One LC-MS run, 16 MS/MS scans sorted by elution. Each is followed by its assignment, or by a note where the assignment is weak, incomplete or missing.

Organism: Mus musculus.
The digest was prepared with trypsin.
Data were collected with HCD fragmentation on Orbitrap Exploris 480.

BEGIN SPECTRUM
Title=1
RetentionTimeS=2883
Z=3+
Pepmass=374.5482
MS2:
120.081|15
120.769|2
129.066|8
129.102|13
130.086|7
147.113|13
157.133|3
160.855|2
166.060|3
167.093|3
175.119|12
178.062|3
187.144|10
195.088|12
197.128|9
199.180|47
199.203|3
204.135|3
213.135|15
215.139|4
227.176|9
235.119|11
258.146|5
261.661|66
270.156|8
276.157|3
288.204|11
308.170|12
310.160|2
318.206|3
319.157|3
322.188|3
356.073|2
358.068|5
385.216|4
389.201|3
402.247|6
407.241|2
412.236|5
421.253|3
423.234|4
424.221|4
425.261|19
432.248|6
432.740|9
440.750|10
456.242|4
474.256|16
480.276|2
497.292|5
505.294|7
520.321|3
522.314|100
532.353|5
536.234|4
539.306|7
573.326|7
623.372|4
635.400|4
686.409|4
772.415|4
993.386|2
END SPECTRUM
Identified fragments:
- y1, 147.113
- y2, 276.157
- y4, 474.256
- y5, 573.326
- y6, 686.409
- y7++, 412.236
- y8++, 440.750
- y9++, 497.292
- b2, 129.066
- y1-H2O, 129.102
- y1-NH3, 130.086
- y2-H2O, 258.146
- y4-H2O, 456.242
Matches:
- GAIGHIVPTEK: 90%

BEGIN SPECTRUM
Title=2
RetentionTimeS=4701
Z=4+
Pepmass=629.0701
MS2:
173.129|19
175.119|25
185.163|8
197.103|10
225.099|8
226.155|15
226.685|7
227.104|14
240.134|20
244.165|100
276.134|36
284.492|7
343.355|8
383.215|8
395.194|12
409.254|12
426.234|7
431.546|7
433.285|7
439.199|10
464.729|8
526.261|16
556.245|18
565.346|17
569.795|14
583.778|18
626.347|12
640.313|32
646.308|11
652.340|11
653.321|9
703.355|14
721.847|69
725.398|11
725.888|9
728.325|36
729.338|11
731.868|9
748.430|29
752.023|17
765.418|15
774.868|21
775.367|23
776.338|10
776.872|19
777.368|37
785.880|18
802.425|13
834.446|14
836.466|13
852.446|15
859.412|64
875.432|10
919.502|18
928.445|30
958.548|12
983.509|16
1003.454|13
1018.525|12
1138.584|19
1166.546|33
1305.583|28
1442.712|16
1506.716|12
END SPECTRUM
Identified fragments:
- y2, 244.165
- y6, 703.355
- y7, 802.425
- y9, 1018.525
- y14++, 774.868
- b4, 426.234
- b6, 652.340
- b7, 765.418
- b7++, 383.215
- b8, 852.446
- y2-H2O, 226.155
- b2-H2O, 240.134
- b8-H2O, 834.446
- int. PAPE, 395.194
- y14++ isotope, 775.367
Matches:
- EKPAPELSLSSQDLESVSKEDPK: 90%
Probably mixed in: VISHPTLPISITAHEDR/3 at m/z 629.34, with y1 175.119, y4 556.245, b7 748.430, y8 928.445, y10 1138.584

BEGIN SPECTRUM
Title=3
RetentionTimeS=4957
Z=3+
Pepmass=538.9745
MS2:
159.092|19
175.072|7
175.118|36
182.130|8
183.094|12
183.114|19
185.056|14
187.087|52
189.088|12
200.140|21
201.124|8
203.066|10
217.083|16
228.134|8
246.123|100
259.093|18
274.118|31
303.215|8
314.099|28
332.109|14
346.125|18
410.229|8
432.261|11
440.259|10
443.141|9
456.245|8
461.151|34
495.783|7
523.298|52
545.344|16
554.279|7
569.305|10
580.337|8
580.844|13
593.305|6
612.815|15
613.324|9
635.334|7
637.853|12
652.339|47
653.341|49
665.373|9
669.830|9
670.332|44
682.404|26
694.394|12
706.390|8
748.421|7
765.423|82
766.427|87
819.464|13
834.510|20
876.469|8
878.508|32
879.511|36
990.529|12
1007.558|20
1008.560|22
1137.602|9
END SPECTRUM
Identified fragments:
- y1, 175.118
- y4, 432.261
- y5, 545.344
- y6, 682.404
- y7, 819.464
- y7++, 410.229
- y11++, 580.337
- y12++, 637.853
- y13++, 694.394
- b2, 228.134
- b4, 456.245
- b7-H2O, 665.373
- a2, 200.140
Matches:
- QVLDGGIIHHISGLR: 90%
Probably mixed in: SWDSEEILEGYKR/3 at m/z 537.93, with b2 274.118, y2 303.215, y4 523.298, y5 652.339, y6 765.423, y7 878.508, y8 1007.558

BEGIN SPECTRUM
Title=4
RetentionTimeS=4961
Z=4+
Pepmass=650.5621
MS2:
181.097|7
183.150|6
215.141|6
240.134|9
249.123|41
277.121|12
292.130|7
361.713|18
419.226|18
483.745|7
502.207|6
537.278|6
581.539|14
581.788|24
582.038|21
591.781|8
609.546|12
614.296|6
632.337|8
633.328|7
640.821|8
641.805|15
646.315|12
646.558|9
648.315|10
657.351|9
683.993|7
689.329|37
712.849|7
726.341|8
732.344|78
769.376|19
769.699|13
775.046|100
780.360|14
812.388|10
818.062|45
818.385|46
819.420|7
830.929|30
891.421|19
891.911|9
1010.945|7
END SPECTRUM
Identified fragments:
- y5++, 361.713
- y6++, 419.226
- y7++, 483.745
- y9++, 591.781
- y10++, 648.315
- y11++, 712.849
- y14++, 891.421
- y16+++, 689.329
- y17+++, 732.344
- y18+++, 775.046
- y18++++, 581.539
- y19+++, 818.062
- b2, 277.121
- y6-H2O, 819.420
- a2, 249.123
- precursor-NH3++++, 646.315
- y18++++ isotope, 581.788
- y18++++ 2nd isotope, 582.038
Matches:
- FEKEQRPMEELSEEDRFMLR: 99%

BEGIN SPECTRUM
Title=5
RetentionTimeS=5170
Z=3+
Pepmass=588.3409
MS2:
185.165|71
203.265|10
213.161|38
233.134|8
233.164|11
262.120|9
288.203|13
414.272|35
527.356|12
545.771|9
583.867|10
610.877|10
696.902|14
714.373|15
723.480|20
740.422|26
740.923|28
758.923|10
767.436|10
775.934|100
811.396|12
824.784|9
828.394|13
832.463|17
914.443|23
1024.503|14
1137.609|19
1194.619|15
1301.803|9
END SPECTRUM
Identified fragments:
- y4, 414.272
- y5, 527.356
- y7, 723.480
- y11++, 610.877
- y13++, 696.902
- y14++, 740.422
- y15++, 775.934
- y16++, 832.463
- b2, 213.161
- b11, 1137.609
- y15-NH3++, 767.436
- a2, 185.165
- y14++ isotope, 740.923
Matches:
- VLASGDNNRIPVIGPLK: 99%

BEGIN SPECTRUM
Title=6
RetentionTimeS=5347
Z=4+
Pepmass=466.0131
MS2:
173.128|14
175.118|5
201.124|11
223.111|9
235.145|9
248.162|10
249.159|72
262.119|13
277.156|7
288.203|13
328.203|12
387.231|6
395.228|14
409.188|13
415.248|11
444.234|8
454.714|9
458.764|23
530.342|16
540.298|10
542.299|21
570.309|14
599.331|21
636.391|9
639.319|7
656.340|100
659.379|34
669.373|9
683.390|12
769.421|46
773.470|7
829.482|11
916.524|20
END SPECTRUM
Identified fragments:
- y4, 530.342
- y5, 659.379
- y7, 829.482
- y7++, 415.248
- y8, 916.524
- y8++, 458.764
- y9++, 540.298
- b6, 683.390
Matches:
- LGLHYVVYSGLENIRK: 90%

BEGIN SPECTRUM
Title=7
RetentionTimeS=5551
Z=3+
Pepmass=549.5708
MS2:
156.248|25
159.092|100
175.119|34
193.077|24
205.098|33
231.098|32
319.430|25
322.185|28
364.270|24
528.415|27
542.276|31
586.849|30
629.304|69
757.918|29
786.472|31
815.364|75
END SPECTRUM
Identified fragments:
- y1, 175.119
- y2, 322.185
- y4, 542.276
- y5, 629.304
- y7, 815.364
- immonium W, 159.092
Matches:
- NSWGSNWGESGYFR: 90%

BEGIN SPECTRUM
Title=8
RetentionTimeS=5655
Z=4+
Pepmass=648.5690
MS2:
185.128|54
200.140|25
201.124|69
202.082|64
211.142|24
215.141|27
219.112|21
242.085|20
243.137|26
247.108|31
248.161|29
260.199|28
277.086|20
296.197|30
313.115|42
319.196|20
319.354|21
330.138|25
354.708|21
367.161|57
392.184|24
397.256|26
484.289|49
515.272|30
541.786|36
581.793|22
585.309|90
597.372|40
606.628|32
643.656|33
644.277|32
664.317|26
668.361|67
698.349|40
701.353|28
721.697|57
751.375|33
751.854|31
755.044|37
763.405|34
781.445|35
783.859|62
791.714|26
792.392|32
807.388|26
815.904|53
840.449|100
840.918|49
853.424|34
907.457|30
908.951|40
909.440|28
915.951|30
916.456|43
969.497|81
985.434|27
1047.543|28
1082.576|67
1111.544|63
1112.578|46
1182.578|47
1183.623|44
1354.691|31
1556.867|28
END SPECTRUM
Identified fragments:
- y2, 248.161
- y3, 319.196
- y6, 668.361
- y7, 781.445
- y9, 1047.543
- y10++, 581.793
- y15++, 908.951
- y18+++, 721.697
- b2, 202.082
- b3, 330.138
- y4-NH3++, 201.124
- y9-H2O++, 515.272
- b3-NH3, 313.115
Matches:
- SNQVAFQHFQELDEHISYVATK: 90%
Probably mixed in: ISIEM[Oxidation]NGTLEDQLSHLK/3 at m/z 648.66, with y2 260.199, y3 397.256, y4 484.289, y5 597.372, y8 969.497, y12 1354.691

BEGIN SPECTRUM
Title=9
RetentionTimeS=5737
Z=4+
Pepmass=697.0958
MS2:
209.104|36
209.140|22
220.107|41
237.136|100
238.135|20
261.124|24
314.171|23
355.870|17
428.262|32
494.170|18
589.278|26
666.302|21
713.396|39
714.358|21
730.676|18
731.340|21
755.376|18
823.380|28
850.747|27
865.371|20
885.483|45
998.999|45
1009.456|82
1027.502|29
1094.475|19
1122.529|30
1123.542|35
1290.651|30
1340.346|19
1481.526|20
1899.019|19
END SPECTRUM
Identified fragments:
- y5, 589.278
- y7, 823.380
- y8, 1009.456
- y9, 1122.529
- b2, 237.136
- b13++, 714.358
- y3-H2O++, 209.104
- b14-NH3++, 755.376
- a2, 209.140
- int. PY, 261.124
- y9 isotope, 1123.542
Matches:
- VHPYVHGPPQDLSVHLWYAGPMER: 90%

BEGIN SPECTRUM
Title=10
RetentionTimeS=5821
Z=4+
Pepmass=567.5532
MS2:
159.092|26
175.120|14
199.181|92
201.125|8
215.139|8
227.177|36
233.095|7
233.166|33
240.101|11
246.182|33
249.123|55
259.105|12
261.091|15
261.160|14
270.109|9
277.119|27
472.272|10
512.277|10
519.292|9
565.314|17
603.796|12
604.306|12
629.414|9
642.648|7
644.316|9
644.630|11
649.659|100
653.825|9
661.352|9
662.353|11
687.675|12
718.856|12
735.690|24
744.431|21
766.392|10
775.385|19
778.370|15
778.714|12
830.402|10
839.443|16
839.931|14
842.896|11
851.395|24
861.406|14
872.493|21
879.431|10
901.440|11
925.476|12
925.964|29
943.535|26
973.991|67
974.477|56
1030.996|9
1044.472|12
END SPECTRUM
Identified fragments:
- y1, 175.120
- y5, 629.414
- y6, 744.431
- y7, 872.493
- y8, 943.535
- y8++, 472.272
- y9++, 565.314
- b2, 261.160
- b7-NH3, 879.431
- b10-H2O++, 653.825
- a2, 233.166
- immonium W, 159.092
Matches:
- FLLHEQQELWAQDLNKVR: 90%

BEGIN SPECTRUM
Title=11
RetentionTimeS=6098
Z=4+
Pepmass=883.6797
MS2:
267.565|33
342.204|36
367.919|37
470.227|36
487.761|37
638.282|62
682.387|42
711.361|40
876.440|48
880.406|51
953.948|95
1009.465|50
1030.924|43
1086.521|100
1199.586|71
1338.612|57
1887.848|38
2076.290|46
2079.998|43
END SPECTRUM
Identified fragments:
- y5, 638.282
- y7, 880.406
- y8, 1009.465
- y11, 1338.612
- y16++, 953.948
- b10, 1086.521
- b11, 1199.586
- b7-NH3, 711.361
- int. PDEK, 470.227
Matches:
- KAGTQELDDQIQANLPDEKVLSEEEIDDNFK: 60%
- another sequence or form: 40%

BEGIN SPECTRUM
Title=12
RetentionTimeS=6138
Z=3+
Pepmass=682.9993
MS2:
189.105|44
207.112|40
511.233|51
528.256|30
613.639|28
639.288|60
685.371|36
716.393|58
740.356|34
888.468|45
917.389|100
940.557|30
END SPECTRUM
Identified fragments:
- y7, 716.393
- y9, 888.468
- b4, 511.233
- b5, 639.288
- b7, 917.389
Matches:
- HELMQYDLETAAQDLAAK: 90%

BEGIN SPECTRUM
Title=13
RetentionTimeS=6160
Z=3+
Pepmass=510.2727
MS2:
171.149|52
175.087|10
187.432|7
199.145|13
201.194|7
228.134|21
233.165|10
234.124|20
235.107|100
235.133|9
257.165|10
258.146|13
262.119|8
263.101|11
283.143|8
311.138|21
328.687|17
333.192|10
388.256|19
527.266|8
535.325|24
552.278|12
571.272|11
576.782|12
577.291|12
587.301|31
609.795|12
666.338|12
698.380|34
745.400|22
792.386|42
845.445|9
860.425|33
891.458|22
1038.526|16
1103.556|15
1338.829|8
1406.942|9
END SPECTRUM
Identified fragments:
- y3, 388.256
- y4, 535.325
- y5, 698.380
- y6, 845.445
- b5, 587.301
- b9++, 571.272
- y2-NH3, 258.146
- b6-H2O, 666.338
- int. YFLQ, 552.278
Matches:
- SEKELPFYFLQK: 90%

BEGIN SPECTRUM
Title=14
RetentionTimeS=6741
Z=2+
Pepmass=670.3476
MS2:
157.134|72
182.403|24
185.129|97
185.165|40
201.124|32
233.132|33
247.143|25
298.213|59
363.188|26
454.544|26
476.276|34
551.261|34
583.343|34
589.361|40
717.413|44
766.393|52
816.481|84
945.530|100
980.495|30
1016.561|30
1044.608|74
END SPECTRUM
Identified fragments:
- y3, 363.188
- y4, 476.276
- y5, 589.361
- y6, 717.413
- y7, 816.481
Matches:
- EHEGAVQLLESK: 90%

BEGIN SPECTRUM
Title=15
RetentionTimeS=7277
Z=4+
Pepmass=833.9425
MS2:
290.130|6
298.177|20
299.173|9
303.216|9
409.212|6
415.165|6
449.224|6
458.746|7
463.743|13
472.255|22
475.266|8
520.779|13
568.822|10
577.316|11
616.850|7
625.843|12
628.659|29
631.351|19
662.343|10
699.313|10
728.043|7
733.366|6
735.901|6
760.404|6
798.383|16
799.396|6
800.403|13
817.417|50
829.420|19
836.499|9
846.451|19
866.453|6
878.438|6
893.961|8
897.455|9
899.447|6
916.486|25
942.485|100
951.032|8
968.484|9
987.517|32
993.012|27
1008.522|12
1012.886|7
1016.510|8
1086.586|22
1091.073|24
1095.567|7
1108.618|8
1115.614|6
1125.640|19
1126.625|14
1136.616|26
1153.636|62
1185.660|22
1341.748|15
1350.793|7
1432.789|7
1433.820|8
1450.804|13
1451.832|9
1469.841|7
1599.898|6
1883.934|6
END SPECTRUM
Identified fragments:
- y2, 303.216
- y4, 475.266
- y6, 631.351
- y7, 760.404
- y8, 817.417
- y8++, 409.212
- y9, 916.486
- y9++, 458.746
- y10, 987.517
- y11, 1086.586
- y12, 1185.660
- y14, 1341.748
- b7, 829.420
- b8++, 463.743
- b10, 1136.616
- y8-H2O, 799.396
- y8-NH3, 800.403
- y9-NH3, 899.447
- b6-NH3, 699.313
- b20-NH3++, 1016.510
- a10, 1108.618
- int. PVT, 298.177
Matches:
- [Gln->pyro-Glu]-QGLYDRLPPLPVTPGM[Oxidation]EGAGVVVAVGEGVGDRK: 45%
- [Gln->pyro-Glu]-QGLYDRLPPLP[Oxidation]VTPGMEGAGVVVAVGEGVGDRK: 30%
- [Gln->pyro-Glu]-QGLYDRLPP[Oxidation]LPVTPGMEGAGVVVAVGEGVGDRK: 10%

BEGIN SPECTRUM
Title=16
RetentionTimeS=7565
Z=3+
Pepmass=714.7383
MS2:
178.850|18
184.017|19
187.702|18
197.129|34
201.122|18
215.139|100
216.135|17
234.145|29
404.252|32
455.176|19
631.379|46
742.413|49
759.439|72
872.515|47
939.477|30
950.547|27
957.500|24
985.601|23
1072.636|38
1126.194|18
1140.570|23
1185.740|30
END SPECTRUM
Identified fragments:
- y2, 234.145
- y4, 404.252
- y6, 631.379
- y7, 759.439
- y8, 872.515
- y9, 985.601
- y10, 1072.636
- y11, 1185.740
- y18++, 950.547
- b9, 957.500
- y2-H2O, 216.135
- y7-NH3, 742.413
- b4-H2O, 455.176
- b9-H2O, 939.477
- b11-NH3, 1140.570
- a2, 215.139
- int. LS, 201.122
Matches:
- EIDDSVGKILSLLQNLGISK: 90%